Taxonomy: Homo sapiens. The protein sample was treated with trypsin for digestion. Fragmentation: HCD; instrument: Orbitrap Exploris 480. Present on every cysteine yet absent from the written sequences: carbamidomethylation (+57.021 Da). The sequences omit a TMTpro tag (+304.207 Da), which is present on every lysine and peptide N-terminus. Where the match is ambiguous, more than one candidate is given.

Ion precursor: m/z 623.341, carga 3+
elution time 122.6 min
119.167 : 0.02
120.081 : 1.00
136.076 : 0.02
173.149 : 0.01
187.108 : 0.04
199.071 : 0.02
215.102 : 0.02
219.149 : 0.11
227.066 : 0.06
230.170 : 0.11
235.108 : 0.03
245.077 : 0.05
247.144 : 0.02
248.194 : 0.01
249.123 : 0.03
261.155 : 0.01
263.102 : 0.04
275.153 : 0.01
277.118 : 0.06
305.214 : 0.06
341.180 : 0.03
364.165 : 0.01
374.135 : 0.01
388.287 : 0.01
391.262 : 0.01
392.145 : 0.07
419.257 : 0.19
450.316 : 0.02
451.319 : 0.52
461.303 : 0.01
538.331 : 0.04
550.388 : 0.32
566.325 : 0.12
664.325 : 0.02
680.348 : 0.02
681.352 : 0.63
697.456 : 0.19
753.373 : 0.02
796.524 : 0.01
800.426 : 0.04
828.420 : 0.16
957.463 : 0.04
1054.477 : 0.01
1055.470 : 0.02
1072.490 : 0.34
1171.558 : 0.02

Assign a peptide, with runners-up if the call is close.
NFDFEDVFVK
Estimated probability: 0.99

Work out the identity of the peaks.
- 451.319: y1 +K
- 550.388: y2 +V
- 697.456: y3 +F
- 796.524: y4 +V
- 419.257: b1 +N
- 566.325: b2 +F
- 681.352: b3 +D
- 828.420: b4 +F
- 957.463: b5 +E
- 1072.490: b6 +D
- 1171.558: b7 +V
- 664.325: b3-NH3
- 1054.477: b6-H2O
- 1055.470: b6-NH3
- 391.262: a1
- 538.331: a2
- 800.426: a4
- 187.108: int. DV-CO
- 215.102: int. DV
- 219.149: int. VF-CO
- 227.066: int. ED-H2O
- 235.108: int. FD-CO
- 245.077: int. ED
- 247.144: int. VF
- 249.123: int. FE-CO
- 263.102: int. FD
- 277.118: int. FE
- 374.135: int. DFE-H2O
- 392.145: int. DFE
- 120.081: immonium F
- 305.214: intact tag

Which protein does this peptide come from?
NADH dehydrogenase [ubiquinone] 1 alpha subcomplex subunit 9, mitochondrial (NDUFA9, Q16795), residues 138 to 147.

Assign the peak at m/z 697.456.
m/z 697.456 is identified as y3, representing the last 3 residues (FVK), charge 1+.